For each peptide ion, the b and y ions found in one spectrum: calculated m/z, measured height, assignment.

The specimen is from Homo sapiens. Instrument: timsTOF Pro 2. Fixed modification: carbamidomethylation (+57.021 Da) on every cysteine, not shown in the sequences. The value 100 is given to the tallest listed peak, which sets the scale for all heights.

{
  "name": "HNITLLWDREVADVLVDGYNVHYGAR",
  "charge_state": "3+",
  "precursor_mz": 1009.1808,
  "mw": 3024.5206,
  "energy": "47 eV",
  "moz": [365.193, 466.241, 682.341, 692.409, 724.886, 782.399, 816.411, 831.934, 938.010, 1017.014, 1036.496, 1151.523, 1250.591, 1362.182, 1363.675, 1444.738],
  "intensity": [45, 89, 90, 39, 100, 92, 21, 63, 56, 72, 64, 80, 55, 54, 75, 75],
  "label": ["b3", "y4", "y12(2+)", "b6", "b12(2+)", "b13(2+)", "y7", "b14(2+)", "b16(2+)", "y18(2+)", "y9", "y10", "y11", "b23(2+)", "y12", "y25(2+)"]
}

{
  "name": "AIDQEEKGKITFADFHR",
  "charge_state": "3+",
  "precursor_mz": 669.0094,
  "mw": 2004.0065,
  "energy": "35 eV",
  "moz": [312.178, 459.246, 500.259, 556.801, 557.257, 574.273, 596.317, 607.325, 645.310, 686.299, 716.378, 724.886, 773.891, 789.407, 792.379, 853.436, 871.416, 893.426, 910.950, 999.511, 1006.510, 1112.595, 1191.627, 1319.722],
  "intensity": [43, 49, 40, 33, 28, 10, 47, 78, 66, 45, 54, 42, 39, 50, 40, 50, 33, 45, 100, 34, 60, 30, 25, 19],
  "label": ["y2", "y3", "b9(2+)", "b10(2+)", "b5", "y4", "y10(2+)", "b11(2+)", "y5", "b6", "b13(2+)", "y12(2+)", "b14(2+)", "y13(2+)", "y6", "y14(2+)", "b8", "y7", "y15(2+)", "b9", "y8", "b10", "y10", "y11"]
}

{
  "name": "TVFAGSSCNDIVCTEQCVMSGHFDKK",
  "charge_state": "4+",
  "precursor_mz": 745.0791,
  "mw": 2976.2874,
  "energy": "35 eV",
  "moz": [201.123, 419.229, 537.303, 563.282, 650.314, 668.810, 731.383, 733.332, 783.856, 810.345, 818.416, 863.871, 913.405, 924.388, 949.456, 1027.461, 1039.415, 1048.524, 1152.499, 1164.497, 1208.013, 1208.555, 1336.614],
  "intensity": [31, 92, 56, 27, 25, 33, 6, 43, 48, 25, 30, 100, 28, 13, 18, 40, 5, 21, 13, 43, 94, 32, 11],
  "label": ["b2", "b4", "y4", "b6", "b7", "y11(2+)", "y6", "y12(2+)", "y13(2+)", "b8", "y7", "y14(2+)", "y15(2+)", "b9", "y8", "y17(2+)", "b10", "y9", "b11", "y19(2+)", "y20(2+)", "y10", "y11"]
}